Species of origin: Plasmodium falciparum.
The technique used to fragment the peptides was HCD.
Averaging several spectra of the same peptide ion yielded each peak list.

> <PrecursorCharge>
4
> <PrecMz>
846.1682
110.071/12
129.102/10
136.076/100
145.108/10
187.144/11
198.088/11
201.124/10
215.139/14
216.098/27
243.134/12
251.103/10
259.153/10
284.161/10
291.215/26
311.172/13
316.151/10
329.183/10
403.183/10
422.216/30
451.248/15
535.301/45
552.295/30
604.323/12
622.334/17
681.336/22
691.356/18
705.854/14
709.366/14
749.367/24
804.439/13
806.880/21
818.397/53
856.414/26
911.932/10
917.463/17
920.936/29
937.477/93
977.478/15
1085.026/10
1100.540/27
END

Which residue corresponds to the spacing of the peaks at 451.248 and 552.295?
Measured gap 101.047 versus residue mass 101.048: a match to threonine (T).

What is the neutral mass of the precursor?
Taking the proton mass 1.00728 off the m/z and then multiplying by 4 gives 3380.644 Da.

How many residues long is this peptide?
Its length is 26 residues.

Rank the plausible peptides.
[+144.1021]-NYISSLDYLNTLEVDSLENHVHETC[+57.0215]K[+144.1021]
P(correct): 99%

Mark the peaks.
y1 at 291.215 | y2 at 451.248 | y3 at 552.295 | y4 at 681.336 | y5 at 818.397 | y6 at 917.463 | y10++ at 705.854 | y11++ at 749.367 | y12++ at 806.880 | y13++ at 856.414 | y14++ at 920.936 | y15++ at 977.478 | y17++ at 1085.026 | b1 at 259.153 | b2 at 422.216 | b3 at 535.301 | b4 at 622.334 | b5 at 709.366 | b7 at 937.477 | b8 at 1100.540 | y14-H2O++ at 911.932 | b4-H2O at 604.323 | b5-H2O at 691.356 | b6-H2O at 804.439 | int. TL-CO at 187.144 | int. NT-H2O at 198.088 | int. IS at 201.124 | int. TL at 215.139 | int. NT at 216.098 | int. LE at 243.134 | int. LNT-H2O at 311.172 | int. SLD at 316.151 | int. LNT at 329.183 | int. SSLD at 403.183 | immonium H at 110.071 | immonium Y at 136.076 | cleaved tag at 145.108

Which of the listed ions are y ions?
y1, y2, y3, y4, y5, y6, y10, y11, y12, y13, y14, y15 and y17.

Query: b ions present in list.
b1, b2, b3, b4, b5, b7 and b8.